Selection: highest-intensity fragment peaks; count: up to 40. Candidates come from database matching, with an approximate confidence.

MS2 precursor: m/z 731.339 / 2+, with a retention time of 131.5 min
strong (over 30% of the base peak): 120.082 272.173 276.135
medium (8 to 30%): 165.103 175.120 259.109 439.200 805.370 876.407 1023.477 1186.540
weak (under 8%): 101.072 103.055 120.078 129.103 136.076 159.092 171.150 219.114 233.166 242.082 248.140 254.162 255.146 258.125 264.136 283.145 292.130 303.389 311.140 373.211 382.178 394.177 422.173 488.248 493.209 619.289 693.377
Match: FQYFAWMTDPR [99%]
Modified residues: none
Theoretical neutral mass: 1460.6547 Da
Source protein: Sideroflexin-2 (Sfxn2, Q9VVW3)
Protein positions: 24-34
Organism: Drosophila melanogaster
Precursor neutral mass: 1460.663 Da
Residues the ladder does not order: F1-Q2, T8-D9
Assignments:
* 101.072 = Q immonium
* 120.082 = F immonium
* 136.076 = Y immonium
* 159.092 = W immonium
* 175.120 = y1
* 219.114 = int(FA)
* 248.140 = a2
* 254.162 = y2-18
* 255.146 = y2-17
* 258.125 = b2-18
* 259.109 = b2-17
* 264.136 = int(QY-28)
* 272.173 = y2
* 276.135 = b2
* 283.145 = int(YF-28)
* 292.130 = int(QY)
* 311.140 = int(YF)
* 382.178 = int(YFA)
* 422.173 = b3-17
* 439.200 = b3
* 488.248 = y4
* 619.289 = y5
* 805.370 = y6
* 876.407 = y7
* 1023.477 = y8
* 1186.540 = y9

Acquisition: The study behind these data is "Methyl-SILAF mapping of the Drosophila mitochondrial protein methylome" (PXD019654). Sampled organism(s): Drosophila melanogaster. The study maps mitochondrial protein methylation in Drosophila larvae using stable isotope labelling of amino acids in flies (methyl-SILAF) on holidic food. These runs appear to test whether folate species contribute methyl groups to proteins: larvae were fed heavy-labelled serine and total lysates were compared with a background run. Proteolysis was carried out with trypsin. Fragmentation was carried out by HCD.